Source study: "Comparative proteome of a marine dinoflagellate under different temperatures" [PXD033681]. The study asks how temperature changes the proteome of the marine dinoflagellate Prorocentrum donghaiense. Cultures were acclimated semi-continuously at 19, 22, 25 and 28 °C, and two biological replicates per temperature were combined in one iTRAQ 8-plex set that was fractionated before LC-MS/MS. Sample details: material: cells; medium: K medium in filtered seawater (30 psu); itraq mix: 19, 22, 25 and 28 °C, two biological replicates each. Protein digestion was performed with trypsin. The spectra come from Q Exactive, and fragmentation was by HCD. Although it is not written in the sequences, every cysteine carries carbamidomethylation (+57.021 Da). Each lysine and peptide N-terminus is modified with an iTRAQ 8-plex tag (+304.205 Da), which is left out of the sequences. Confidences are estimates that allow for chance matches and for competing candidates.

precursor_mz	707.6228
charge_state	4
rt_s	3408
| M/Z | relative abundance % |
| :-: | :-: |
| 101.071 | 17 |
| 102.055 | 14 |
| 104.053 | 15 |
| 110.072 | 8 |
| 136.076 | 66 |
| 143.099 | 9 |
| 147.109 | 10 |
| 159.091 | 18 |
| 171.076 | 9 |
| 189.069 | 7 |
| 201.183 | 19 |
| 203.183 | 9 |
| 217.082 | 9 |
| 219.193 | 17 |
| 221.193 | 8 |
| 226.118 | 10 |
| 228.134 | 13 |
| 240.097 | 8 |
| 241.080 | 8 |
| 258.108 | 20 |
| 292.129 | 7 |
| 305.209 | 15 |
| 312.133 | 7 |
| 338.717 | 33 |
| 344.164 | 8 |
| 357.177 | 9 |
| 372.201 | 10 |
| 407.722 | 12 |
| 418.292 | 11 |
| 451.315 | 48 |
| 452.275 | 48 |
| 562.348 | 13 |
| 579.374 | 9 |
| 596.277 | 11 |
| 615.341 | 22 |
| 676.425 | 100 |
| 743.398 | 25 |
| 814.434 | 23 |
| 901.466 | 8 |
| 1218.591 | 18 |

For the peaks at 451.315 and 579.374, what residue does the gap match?
The separation is 128.059, consistent with glutamine (Q) at residue mass 128.059.

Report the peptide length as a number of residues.
It has 19 residues.

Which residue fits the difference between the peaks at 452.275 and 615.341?
A gap of 163.066 fits tyrosine (Y), residue mass 163.063.

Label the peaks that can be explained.
- 451.315: y1 +K
- 579.374: y2 +Q
- 676.425: y3 +P
- 338.717: y3 2+
- 452.275: b1 +F
- 615.341: b2 +Y
- 743.398: b3 +Q
- 814.434: b4 +A
- 901.466: b5 +S
- 1218.591: b8 +TSE
- 562.348: y2-NH3
- 189.069: internal-GM
- 217.082: internal-SE
- 226.118: internal-PQ
- 228.134: internal-VQ
- 240.097: internal-QE-H2O
- 258.108: internal-QE
- 292.129: internal-YQ
- 357.177: internal-VQE
- 101.071: imm Q
- 102.055: imm E
- 104.053: imm M
- 136.076: imm Y
- 305.209: tag ion

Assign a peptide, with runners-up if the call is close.
FYQASTSELYGMVQEIPQK (0.99)

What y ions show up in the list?
y1, y2 and y3.